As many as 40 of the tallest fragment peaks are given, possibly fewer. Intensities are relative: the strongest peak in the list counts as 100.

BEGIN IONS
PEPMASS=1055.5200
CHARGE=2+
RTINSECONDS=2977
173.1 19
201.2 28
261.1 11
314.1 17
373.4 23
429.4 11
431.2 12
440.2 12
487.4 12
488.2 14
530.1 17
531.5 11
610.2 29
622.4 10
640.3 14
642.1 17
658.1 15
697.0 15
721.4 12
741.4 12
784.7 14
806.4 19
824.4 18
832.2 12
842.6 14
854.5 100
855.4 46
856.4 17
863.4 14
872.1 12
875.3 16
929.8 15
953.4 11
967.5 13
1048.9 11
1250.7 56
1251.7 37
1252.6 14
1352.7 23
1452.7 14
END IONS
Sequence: SLLDTQTTPADIPFKGGSFD
Assignment confidence: 0.99
Elemental formula: C94H144N22O33 | Backbone bonds with an ion: 10 of 19 | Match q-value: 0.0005 | Source protein: Sulfatase (Ccel_3207, B8I0U1) | Neutral mass: 2109.025 Da | Residues the ladder does not order: S1-L2, P9-D11, P13-F14, K15-G17, S18-D20
Assigned peaks: y6 at 610.2, y8 at 854.5, y9 at 967.5, y12 at 1250.7, y14 at 1452.7, b2 at 201.2, b3 at 314.1, b4 at 429.4, b5 at 530.1, b17++ at 872.1, b6-H2O at 640.3, b7-H2O at 741.4, b8-H2O at 842.6, a2 at 173.1, y8 isotope at 855.4, y12 isotope at 1251.7

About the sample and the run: Peptides were generated by digestion with trypsin. Precursors were fragmented using HCD; instrument: LTQ Orbitrap Elite. Low-resolution MS/MS; allow 0.5 m/z on fragment masses.